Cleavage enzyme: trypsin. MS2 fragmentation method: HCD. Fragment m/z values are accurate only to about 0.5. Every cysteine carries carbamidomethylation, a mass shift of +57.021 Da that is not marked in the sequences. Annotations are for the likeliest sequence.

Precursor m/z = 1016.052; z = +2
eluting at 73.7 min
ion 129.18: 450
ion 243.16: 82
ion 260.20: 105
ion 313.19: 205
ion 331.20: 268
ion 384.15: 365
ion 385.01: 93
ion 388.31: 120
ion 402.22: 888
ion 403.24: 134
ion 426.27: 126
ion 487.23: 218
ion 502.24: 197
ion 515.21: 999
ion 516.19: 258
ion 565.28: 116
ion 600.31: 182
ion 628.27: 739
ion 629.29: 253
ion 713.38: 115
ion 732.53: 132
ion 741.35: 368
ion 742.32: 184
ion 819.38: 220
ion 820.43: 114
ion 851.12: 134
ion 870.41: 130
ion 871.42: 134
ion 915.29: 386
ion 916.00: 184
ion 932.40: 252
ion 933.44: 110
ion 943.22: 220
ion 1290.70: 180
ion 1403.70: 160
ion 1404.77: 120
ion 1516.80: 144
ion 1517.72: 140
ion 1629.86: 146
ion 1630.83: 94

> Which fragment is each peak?
260.20 y2, 388.31 y3, 502.24 y4, 732.53 y6, 819.38 y7, 932.40 y8, 1290.70 y11, 1403.70 y12, 1516.80 y13, 1629.86 y14, 851.12 y15 2+, 915.29 y16 2+, 331.20 b3, 402.22 b4, 515.21 b5, 628.27 b6, 741.35 b7, 870.41 b8, 943.22 b17 2+, 129.18 y1-H2O, 243.16 y2-NH3, 313.19 b3-H2O, 384.15 b4-H2O, 487.23 a5, 600.31 a6, 713.38 a7, 385.01 b4-H2O iso1, 403.24 b4 iso1, 516.19 b5 iso1, 629.29 b6 iso1, 742.32 b7 iso1, 820.43 y7 iso1, 933.44 y8 iso1, 1404.77 y12 iso1, 1517.72 y13 iso1, 1630.83 y14 iso1

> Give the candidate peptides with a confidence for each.
- SDKAILLENDLSTENKLK: very strong, 99%

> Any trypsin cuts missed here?
2, namely after K3 and K16.

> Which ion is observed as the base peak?
The signal at m/z 515.21 corresponds to b5, namely the first 5 residues (SDKAI), charge 1+.

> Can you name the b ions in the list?
b3, b4, b5, b6, b7, b8 and b17.